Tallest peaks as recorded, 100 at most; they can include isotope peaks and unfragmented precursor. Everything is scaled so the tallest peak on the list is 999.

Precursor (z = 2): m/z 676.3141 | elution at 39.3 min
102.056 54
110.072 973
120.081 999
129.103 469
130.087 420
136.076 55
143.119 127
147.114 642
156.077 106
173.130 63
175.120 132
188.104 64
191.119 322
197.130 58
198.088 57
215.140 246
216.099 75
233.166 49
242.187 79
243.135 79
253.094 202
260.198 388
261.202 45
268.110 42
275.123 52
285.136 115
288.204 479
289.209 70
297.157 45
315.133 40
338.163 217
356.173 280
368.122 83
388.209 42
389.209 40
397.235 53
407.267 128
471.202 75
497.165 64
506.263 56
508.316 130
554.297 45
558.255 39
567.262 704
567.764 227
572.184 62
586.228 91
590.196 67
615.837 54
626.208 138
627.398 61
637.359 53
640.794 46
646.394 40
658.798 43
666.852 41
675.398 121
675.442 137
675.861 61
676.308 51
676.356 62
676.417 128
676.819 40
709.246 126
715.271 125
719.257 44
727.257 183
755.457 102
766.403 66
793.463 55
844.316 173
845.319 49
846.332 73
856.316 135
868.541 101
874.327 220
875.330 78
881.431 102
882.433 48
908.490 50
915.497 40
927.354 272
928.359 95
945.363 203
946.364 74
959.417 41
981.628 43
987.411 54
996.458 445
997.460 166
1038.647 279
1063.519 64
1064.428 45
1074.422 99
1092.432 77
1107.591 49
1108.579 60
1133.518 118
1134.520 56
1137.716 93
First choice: AFHDN[+0.9840]EETFLK
P(correct): 0.99
Not ruled out: none
Mods: deamidation on N5; Elemental formula: C61H86N14O21; Theoretical neutral mass: 1350.6092 Da; Precursor mass error: +3.3 ppm; Intensity explained: 64%; Bonds covered: 10 of 10; From protein: Albumin (ALB, P02768); Precursor neutral mass: 1350.614 Da; Order taken from the database: none
Assigned peaks: 147.114 -> y1+, 260.198 -> y2+, 407.267 -> y3+, 508.316 -> y4+, 637.359 -> y5+, 766.403 -> y6+, 881.431 -> y7+, 996.458 -> y8+, 1133.518 -> y9+, 567.262 -> y9++, 640.794 -> y10++, 356.173 -> b3+, 471.202 -> b4+, 586.228 -> b5+, 715.271 -> b6+, 844.316 -> b7+, 945.363 -> b8+, 1092.432 -> b9+, 129.103 -> y1-H2O+, 130.087 -> y1-NH3+, 242.187 -> y2-H2O+, 558.255 -> y9-H2O++, 338.163 -> b3-H2O+, 927.354 -> b8-H2O+, 1074.422 -> b9-H2O+, 191.119 -> a2+, 253.094 -> int. HD, 285.136 -> int. FH, 368.122 -> int. HDN[+0.9840], 497.165 -> int. HDN[+0.9840]E, 102.056 -> Imm-E, 110.072 -> Imm-H, 120.081 -> Imm-F, 261.202 -> y2+ 13C, 567.764 -> y9++ 13C, 845.319 -> b7+ 13C, 882.433 -> y7+ 13C, 928.359 -> b8-H2O+ 13C, 946.364 -> b8+ 13C, 997.460 -> y8+ 13C, 1134.520 -> y9+ 13C

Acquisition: The sample under study is from Homo sapiens. Sample conditions: clinical group: histologically normal; time: adult; material: heart; extract: basic reversed-phase peptide fractionation; method: basic reversed-phase fractionation, LTQ Orbitrap Velos; fraction: 21. Method used for fragmentation: HCD.